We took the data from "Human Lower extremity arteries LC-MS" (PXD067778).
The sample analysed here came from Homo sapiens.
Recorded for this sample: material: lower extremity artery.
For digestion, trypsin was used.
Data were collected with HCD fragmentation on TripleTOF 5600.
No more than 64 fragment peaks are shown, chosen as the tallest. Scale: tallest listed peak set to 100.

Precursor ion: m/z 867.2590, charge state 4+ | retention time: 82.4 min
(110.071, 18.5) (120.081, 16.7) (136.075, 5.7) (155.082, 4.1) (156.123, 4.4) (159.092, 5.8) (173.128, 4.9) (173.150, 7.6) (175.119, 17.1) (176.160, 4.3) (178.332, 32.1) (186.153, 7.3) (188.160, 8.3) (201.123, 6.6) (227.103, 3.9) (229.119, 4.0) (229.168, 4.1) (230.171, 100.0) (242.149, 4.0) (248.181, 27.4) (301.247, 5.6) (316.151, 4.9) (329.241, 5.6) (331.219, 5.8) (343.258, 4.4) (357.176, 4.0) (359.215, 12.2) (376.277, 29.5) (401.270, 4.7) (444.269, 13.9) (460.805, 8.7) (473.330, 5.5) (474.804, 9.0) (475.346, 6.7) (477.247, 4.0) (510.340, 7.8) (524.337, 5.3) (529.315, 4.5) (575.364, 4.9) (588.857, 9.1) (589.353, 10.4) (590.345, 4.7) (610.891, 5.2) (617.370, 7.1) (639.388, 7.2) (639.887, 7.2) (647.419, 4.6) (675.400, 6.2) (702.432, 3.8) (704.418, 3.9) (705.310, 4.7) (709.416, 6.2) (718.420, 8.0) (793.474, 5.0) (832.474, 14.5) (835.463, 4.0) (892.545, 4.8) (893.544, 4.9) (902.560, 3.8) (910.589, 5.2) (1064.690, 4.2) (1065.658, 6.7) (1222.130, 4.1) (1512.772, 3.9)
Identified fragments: imm F 120.081, cleaved tag 230.171, a1 301.247, internal SID 316.151, b1 329.241, internal DIQ 357.176, y1 376.277, b3(2+) 401.270, b2 444.269, b4(2+) 474.804, y2 475.346, internal PGPPQ 477.247, b5(2+) 524.337, b6(2+) 588.857, b6(2+)+i 589.353, y9(2+) 610.891, b7(2+) 639.388, b7(2+)+i 639.887, b9-18(2+) 709.416, b9(2+) 718.420, b11(2+) 832.474, y14-17(2+) 893.544, y6 910.589, y8 1064.690
Candidate: [TMT6plex]-VDK[TMT6plex]FVETASIDIQIIDRPGPPQIVK[TMT6plex]
Estimated confidence: 0.90
Elemental formula: C150[13C]12H268N35[15N]3O44 | Monoisotopic mass: 3465.0215 Da | Error: -4.2 ppm | Intensity explained: 50% | Bonds covered: 14 of 24 | Neutral mass: 3465.007 Da